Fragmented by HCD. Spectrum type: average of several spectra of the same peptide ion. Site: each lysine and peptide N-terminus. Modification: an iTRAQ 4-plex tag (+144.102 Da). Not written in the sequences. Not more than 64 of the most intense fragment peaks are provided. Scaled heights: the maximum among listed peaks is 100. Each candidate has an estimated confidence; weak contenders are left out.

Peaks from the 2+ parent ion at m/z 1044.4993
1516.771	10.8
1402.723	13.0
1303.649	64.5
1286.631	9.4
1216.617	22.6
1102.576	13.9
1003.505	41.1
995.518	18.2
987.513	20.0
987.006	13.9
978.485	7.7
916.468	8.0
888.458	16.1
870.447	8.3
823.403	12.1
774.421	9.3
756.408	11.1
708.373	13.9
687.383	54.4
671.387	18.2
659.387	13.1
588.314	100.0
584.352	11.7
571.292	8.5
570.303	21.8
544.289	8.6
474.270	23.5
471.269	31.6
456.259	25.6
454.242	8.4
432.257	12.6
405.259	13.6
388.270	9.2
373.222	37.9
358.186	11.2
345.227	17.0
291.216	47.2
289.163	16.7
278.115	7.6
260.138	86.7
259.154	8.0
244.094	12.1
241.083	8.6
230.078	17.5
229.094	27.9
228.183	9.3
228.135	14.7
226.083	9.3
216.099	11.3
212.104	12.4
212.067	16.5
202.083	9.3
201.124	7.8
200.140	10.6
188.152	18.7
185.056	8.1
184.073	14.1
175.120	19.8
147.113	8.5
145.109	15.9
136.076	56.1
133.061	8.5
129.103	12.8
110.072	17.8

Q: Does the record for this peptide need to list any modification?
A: Yes, record phosphorylation on S15.

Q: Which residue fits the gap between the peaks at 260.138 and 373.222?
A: Gap 113.084: leucine or isoleucine (L/I), residue mass 113.084.

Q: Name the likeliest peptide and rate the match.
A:
1. DITNVSNVSNMSILS(ph)NR (99%)

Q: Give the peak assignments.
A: b4 = 588.314 | b1 = 260.138 | y12-H3PO4 = 1303.649 | b5 = 687.383 | y9-H3PO4 = 1003.505 | b2 = 373.222 | y4-H3PO4 = 471.269 | b3-H2O = 456.259 | b3 = 474.270 | y11-H3PO4 = 1216.617 | b4-H2O = 570.303 | y1 = 175.120 | prec-H3PO4 2+ = 995.518 | y6-H3PO4 = 671.387 | a2 = 345.227 | y2 = 289.163 | b7 = 888.458 | cleaved tag = 145.109 | internal-SN-H2O = 184.073 | y10-H3PO4 = 1102.576 | a5 = 659.387 | y13-H3PO4 = 1402.723 | y5-H3PO4 = 584.352 | internal-TN = 216.099 | y3-H3PO4 = 358.186 | b6-H2O = 756.408 | y14-H3PO4 = 1516.771 | b6 = 774.421 | internal-SN = 202.083 | b4-NH3 = 571.292 | b7-H2O = 870.447 | y8-H3PO4 = 916.468 | internal-SI = 201.124

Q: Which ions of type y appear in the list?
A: y1 and y2.

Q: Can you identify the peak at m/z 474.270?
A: That's b3 at m/z 474.270, in other words the first 3 residues (DIT), charge 1+.

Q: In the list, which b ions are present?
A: b1, b2, b3, b4, b5, b6 and b7.